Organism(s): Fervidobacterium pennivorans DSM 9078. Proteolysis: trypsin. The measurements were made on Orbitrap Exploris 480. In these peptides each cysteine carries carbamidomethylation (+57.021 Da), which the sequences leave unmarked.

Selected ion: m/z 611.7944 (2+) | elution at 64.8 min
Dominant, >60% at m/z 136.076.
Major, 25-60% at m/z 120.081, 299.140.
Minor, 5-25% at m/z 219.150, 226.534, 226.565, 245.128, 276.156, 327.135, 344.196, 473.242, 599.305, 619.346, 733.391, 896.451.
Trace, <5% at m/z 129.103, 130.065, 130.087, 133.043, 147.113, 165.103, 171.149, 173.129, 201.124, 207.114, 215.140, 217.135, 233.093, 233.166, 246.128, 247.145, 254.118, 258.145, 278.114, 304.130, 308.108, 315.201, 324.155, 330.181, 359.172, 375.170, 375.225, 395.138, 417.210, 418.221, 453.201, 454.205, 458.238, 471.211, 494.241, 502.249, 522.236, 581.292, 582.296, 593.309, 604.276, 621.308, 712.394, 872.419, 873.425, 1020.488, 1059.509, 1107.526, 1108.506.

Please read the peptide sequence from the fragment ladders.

The neutral mass of the precursor (m/z 611.7944, 2+) is 1221.574 Da.

The y series goes from the C-terminus, and its starting value is water plus a proton (19.018):
y1 147.113: +128.095 = K
y2 276.156: +129.043 = E
y3 375.225: +99.069 = V
y5 619.346: +244.121 = a gap that fits F + P, or L/I + M (order open)
y6 733.391: +114.045 = N
y7 896.451: +163.060 = Y
y8 1059.509: +163.058 = Y
Step from the last y ion to MH+: 163.07 = Y

These steps get as far as YYYN[244.121 Da]VEK, leaving the gaps open.

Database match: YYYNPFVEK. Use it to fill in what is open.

244.121 = PF (calculated 244.121)
Calculated mass 1221.571 Da; observed 1221.574 Da.

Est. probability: 99%
Peak assignments:
immonium F 120.081
y1-H2O 129.103
y1-NH3 130.087
immonium Y 136.076
y1 147.113
int. PF-CO 217.135
int. FV-CO 219.150
int. PF 245.128
int. FV 247.145
y2-H2O 258.145
y2 276.156
int. YN 278.114
a2 299.140
b2 327.135
int. PFV 344.196
int. NPF 359.172
int. YNP 375.170
y3 375.225
int. NPFV 458.238
int. PFVE 473.242
int. YNPF 522.236
y5 619.346
y6 733.391
y7 896.451
y8 1059.509
Probable second peptide in the scan: LSFCLPPEEK/2 at m/z 610.30, with b2 201.124, y4 502.249, y5 599.305, b5 621.308, y6 712.394, y7 872.419